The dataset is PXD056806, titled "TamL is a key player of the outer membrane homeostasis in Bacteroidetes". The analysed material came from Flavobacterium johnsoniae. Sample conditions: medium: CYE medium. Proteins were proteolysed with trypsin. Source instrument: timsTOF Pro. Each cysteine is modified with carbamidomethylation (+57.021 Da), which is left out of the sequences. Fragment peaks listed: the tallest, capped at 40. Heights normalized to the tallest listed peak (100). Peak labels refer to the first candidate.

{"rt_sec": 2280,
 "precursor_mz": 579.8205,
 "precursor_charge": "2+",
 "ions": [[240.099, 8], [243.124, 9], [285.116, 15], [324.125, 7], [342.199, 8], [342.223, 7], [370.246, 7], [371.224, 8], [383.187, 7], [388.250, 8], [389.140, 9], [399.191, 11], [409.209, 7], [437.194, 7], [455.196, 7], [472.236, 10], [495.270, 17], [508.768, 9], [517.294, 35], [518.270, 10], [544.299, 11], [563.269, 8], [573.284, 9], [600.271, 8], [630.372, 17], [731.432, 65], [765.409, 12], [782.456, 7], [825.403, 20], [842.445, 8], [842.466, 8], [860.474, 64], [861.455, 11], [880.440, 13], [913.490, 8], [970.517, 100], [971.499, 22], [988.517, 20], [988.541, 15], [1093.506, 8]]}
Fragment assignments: 970.517 y8-H2O, 731.432 y6, 860.474 y7, 517.294 y4, 971.499 y8-NH3, 630.372 y5, 988.541 y8, 544.299 y9++, 472.236 int. QETI, 371.224 y3-NH3, 388.250 y3, 842.466 y7-H2O
Ranking:
1. AVQETIEQLK: 99%
Mods: none; Elemental formula: C50H87N13O18; Backbone bonds with an ion: 7 of 9; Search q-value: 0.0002; Protein match: Putative cysteine ligase BshC (bshC, A5F9Z4); Position in protein: 255-264; Organism: Flavobacterium johnsoniae